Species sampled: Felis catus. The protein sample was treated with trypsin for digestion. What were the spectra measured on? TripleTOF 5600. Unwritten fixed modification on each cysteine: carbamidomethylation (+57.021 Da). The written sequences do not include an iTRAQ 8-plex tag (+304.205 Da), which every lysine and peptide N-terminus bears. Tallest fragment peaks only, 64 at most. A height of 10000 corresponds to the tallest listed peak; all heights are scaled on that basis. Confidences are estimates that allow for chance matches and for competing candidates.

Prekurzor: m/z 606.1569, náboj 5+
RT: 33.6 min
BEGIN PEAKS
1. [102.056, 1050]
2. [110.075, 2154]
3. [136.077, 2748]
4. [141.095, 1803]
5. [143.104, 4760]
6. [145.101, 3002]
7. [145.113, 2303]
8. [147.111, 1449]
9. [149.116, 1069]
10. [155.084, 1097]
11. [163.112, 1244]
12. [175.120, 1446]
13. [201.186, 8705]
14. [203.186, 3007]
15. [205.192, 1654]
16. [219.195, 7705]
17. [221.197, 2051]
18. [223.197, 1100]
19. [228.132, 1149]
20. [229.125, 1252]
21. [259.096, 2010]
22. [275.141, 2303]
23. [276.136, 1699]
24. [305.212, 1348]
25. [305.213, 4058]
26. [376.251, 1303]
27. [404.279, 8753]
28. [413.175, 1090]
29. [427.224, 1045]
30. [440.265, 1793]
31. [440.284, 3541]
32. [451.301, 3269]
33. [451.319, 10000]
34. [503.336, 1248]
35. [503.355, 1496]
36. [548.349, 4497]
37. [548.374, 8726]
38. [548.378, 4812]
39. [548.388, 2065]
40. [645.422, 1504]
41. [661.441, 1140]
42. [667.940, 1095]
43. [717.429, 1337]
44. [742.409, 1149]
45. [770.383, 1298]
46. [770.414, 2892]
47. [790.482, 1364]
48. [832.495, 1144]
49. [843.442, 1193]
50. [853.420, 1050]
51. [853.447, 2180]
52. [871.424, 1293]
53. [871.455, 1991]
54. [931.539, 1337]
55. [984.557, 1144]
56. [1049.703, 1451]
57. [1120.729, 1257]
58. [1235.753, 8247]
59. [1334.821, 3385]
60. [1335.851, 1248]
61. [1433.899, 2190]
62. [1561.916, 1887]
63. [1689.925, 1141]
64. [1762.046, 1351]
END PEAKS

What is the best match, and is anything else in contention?
VVNKADVVQEATFQVELPK
Confidence in the match: 0.99
Could also be: none found

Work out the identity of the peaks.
{"immonium E": 102.06, "cleaved tag": 305.21, "b1": 404.28, "y1": 451.32, "b2": 503.36, "y2": 548.37, "y4": 790.48, "b4": 1049.70, "b5": 1120.73, "b6": 1235.75, "b7": 1334.82, "b8": 1433.90, "b11": 1762.05}

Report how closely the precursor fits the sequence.
Expected m/z 606.1589; deviation -3.3 ppm.

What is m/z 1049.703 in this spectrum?
The peak at m/z 1049.703 is b4: the first 4 residues (VVNK), charge 1+.

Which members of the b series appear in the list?
b1, b2, b4, b5, b6, b7, b8 and b11.